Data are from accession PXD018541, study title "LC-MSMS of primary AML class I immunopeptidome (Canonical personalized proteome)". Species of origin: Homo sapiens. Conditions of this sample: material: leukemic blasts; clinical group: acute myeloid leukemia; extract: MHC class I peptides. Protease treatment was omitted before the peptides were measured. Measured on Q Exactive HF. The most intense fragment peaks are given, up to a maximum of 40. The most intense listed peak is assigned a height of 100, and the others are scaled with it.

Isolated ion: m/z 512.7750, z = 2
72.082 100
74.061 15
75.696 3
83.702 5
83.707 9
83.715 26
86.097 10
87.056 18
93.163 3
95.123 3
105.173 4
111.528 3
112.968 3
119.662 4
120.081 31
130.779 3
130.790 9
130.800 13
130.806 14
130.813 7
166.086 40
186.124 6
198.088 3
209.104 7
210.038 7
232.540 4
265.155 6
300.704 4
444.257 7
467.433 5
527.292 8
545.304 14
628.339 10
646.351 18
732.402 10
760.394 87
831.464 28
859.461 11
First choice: RSLSTTNVF
Probability: 0.99
Mods: none; Mass error: +0.5 ppm; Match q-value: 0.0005; Observed mass: 1023.535 Da
Identified fragments:
72.082 100 Imm-V
74.061 15 Imm-T
75.696 3 ?
83.702 5 ?
83.707 9 ?
83.715 26 ?
86.097 10 Imm-L/I
87.056 18 Imm-N
93.163 3 ?
95.123 3 ?
105.173 4 ?
111.528 3 ?
112.968 3 ?
119.662 4 ?
120.081 31 Imm-F
130.779 3 ?
130.790 9 ?
130.800 13 ?
130.806 14 ?
130.813 7 ?
166.086 40 y1
186.124 6 ?
198.088 3 ?
209.104 7 ?
210.038 7 ?
232.540 4 ?
265.155 6 y2
300.704 4 ?
444.257 7 b4
467.433 5 ?
527.292 8 b5-H2O
545.304 14 b5
628.339 10 b6-H2O
646.351 18 b6
732.402 10 a7
760.394 87 b7
831.464 28 a8
859.461 11 b8